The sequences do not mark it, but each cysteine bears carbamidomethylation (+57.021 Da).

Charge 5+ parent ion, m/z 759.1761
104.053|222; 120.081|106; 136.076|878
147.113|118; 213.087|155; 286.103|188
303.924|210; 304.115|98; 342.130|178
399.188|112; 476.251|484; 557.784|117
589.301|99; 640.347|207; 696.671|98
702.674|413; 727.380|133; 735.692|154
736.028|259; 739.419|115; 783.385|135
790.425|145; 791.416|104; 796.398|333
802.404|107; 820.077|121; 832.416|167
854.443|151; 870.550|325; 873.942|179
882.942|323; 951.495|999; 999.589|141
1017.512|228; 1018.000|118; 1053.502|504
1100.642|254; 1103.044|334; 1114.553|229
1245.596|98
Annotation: y1 +K 147.113, y5 640.347, y6 +V 739.419, y7 +D 854.443, y8 +P 951.495, y8(2+) 476.251, y9 +Y 1114.553, y9(2+) 557.784, y10 +M 1245.596, b14(2+) 832.416, b15(2+) +T 882.942, b18(2+) +PED 1053.502, b18(3+) 702.674, b19(2+) +V 1103.044, b19(3+) 735.692, b21(3+) +LS 802.404, b15-H2O(2+) 873.942, internal-PD 213.087, internal-PED 342.130, imm(M) 104.053, imm(F) 120.081, imm(Y) 136.076, b19(3+) isotope 736.028
Top hit: ELEKDLIDRHGEEVTPEDVLSAAMYPDVFAQFK - 90%
Chemical formula: C169H259N41O56S; Theoretical neutral mass: 3790.8400 Da; Precursor error: +1.1 ppm; Intensity explained: 70%; Cleavages seen: 12 of 32

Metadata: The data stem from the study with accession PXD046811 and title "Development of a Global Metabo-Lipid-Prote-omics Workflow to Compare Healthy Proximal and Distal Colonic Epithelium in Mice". Origin (species): Mus musculus. Recorded for this sample: genotype: wild type; health: healthy. Proteins were proteolysed with trypsin. Run on Q Exactive HF-X, fragmented with HCD.